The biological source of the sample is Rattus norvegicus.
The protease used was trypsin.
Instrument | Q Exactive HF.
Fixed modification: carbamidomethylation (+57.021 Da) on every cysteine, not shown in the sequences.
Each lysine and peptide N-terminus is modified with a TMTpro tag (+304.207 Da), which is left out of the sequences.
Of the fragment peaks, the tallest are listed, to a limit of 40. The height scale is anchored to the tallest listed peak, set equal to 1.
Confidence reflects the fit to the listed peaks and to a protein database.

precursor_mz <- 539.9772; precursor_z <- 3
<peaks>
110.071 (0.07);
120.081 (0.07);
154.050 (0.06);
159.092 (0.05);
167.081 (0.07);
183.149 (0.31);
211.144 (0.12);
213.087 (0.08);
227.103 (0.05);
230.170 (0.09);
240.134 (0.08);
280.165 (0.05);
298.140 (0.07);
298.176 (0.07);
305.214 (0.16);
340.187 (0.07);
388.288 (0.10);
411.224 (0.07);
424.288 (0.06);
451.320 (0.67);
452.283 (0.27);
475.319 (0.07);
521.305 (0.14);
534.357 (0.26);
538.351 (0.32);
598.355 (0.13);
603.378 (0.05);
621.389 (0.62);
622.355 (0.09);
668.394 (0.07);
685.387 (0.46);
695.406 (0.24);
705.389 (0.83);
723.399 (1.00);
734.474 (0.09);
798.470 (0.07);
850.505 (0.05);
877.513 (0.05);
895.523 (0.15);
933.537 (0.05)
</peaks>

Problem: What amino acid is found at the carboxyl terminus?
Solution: Lysine, written K.

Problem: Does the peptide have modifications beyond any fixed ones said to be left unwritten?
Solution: Yes, list oxidation on M8.

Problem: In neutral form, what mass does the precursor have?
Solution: Take the m/z, subtract 1.00728, multiply what remains by 3, and you get 1616.910 Da.

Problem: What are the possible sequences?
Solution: FSPSPLSM(ox)K, probability 99%

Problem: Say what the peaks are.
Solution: imm(F) at 120.081; internal PL-28 at 183.149; internal PL at 211.144; internal SPL-18 at 280.165; internal SPL at 298.176; intact tag at 305.214; a1 at 424.288; y1 at 451.320; b1 at 452.283; b2-18 at 521.305; y2-64 at 534.357; y2 at 598.355; y3-64 at 621.389; y3 at 685.387; a4 at 695.406; b4-18 at 705.389; b4 at 723.399; y4-64 at 734.474; y4 at 798.470; y5-18 at 877.513; y5 at 895.523; b6 at 933.537

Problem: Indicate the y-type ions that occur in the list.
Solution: y1, y2, y3, y4 and y5.